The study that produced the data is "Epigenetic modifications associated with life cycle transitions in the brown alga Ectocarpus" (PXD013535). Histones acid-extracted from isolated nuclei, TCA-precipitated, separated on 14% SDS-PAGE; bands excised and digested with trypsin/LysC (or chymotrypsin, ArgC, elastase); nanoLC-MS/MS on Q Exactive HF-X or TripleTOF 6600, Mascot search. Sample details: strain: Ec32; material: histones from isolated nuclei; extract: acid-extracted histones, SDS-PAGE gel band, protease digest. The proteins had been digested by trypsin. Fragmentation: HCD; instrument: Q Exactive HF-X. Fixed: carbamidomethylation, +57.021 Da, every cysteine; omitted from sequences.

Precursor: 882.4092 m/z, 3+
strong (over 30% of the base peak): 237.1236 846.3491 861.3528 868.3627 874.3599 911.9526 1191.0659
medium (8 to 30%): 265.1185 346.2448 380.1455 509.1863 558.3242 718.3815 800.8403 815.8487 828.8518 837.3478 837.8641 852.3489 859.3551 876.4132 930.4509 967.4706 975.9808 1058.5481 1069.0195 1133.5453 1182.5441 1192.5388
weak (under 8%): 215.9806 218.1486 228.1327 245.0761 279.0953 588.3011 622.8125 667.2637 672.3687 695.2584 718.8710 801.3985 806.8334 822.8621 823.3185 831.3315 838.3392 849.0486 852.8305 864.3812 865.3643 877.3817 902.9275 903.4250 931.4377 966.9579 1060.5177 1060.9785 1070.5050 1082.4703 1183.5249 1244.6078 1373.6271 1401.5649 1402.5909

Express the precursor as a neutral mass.
2644.206 Da; that is (m/z − 1.00728) times 3.

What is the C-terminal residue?
Lysine (K)

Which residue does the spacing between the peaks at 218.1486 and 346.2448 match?
Measured gap 128.0962 versus residue mass 128.0950: a match to lysine (K).

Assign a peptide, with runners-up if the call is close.
TYDEWQGTYKEWKEENPDKAK (confident)

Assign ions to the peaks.
m/z 218.1486: y2
m/z 346.2448: y3
m/z 558.3242: y5
m/z 672.3687: y6
m/z 801.3985: y7
m/z 930.4509: y8
m/z 1058.5481: y9
m/z 1244.6078: y10
m/z 622.8125: y10²⁺
m/z 911.9526: y15²⁺
m/z 975.9808: y16²⁺
m/z 1069.0195: y17²⁺
m/z 1133.5453: y18²⁺
m/z 1191.0659: y19²⁺
m/z 265.1185: b2
m/z 380.1455: b3
m/z 509.1863: b4
m/z 695.2584: b5
m/z 823.3185: b6
m/z 903.4250: y15-NH3²⁺
m/z 967.4706: y16-NH3²⁺
m/z 1060.5177: y17-NH3²⁺
m/z 1182.5441: y19-NH3²⁺
m/z 237.1236: a2
m/z 876.4132: precursor-H2O³⁺
m/z 245.0761: int. DE
m/z 279.0953: int. YD

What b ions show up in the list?
b2, b3, b4, b5 and b6.